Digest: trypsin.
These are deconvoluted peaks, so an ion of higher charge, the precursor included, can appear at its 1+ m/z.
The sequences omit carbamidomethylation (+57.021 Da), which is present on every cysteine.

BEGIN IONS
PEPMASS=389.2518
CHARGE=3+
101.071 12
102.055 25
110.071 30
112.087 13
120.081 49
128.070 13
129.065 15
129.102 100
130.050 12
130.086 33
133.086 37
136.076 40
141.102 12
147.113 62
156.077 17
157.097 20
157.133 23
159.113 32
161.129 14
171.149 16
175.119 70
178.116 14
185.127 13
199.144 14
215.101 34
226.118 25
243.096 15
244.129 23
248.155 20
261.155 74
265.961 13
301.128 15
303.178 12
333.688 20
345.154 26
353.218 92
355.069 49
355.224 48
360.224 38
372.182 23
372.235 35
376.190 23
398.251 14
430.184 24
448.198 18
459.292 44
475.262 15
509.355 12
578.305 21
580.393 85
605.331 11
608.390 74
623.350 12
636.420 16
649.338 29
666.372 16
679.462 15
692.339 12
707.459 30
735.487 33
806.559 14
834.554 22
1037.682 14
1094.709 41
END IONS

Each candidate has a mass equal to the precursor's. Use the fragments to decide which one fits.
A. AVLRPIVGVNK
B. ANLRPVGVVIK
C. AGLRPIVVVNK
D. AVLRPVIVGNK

C
A count of matched b and y ions gives 4 for A, 2 for B, 11 for C and 4 for D.

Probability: 99%
Ions assigned: a2 at 101.071, R-17 immonium at 112.087, b2 at 129.065, y1-18 at 129.102, y1-17 at 130.086, y1 at 147.113, y2-17 at 244.129, b5^2 at 248.155, y2 at 261.155, y3 at 360.224, b4 at 398.251, y4 at 459.292, a6 at 580.393, b6 at 608.390, a7 at 679.462, b7 at 707.459, y9 at 1037.682, y10 at 1094.709